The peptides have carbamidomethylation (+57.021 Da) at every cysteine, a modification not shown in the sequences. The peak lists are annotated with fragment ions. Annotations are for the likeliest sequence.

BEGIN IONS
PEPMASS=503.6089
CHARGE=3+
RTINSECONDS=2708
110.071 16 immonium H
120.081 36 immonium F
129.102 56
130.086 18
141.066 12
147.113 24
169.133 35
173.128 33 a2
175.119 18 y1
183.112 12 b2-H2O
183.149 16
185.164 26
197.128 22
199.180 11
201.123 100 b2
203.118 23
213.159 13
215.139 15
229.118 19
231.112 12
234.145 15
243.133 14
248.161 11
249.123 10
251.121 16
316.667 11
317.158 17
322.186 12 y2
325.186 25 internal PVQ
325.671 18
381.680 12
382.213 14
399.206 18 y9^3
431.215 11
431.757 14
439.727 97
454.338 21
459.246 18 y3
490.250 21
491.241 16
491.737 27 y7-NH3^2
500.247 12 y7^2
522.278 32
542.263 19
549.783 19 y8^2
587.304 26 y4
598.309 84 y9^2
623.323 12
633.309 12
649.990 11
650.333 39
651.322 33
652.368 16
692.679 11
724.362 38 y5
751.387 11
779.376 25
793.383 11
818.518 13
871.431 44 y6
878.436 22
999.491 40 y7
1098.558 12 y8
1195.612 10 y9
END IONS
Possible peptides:
  LSLPVQFHQHFR (confidence 99%)
Elemental formula: C71H105N21O16
Share of listed intensity explained: 40%
From protein: Ryanodine receptor 1 (Ryr1, E9PZQ0)
Residues: 1292-1303
Order not fixed by the main ion series: L1-S2

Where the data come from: Species of origin: Mus musculus. Protease for the digest: trypsin. Recorded with HCD fragmentation (instrument: Q Exactive HF).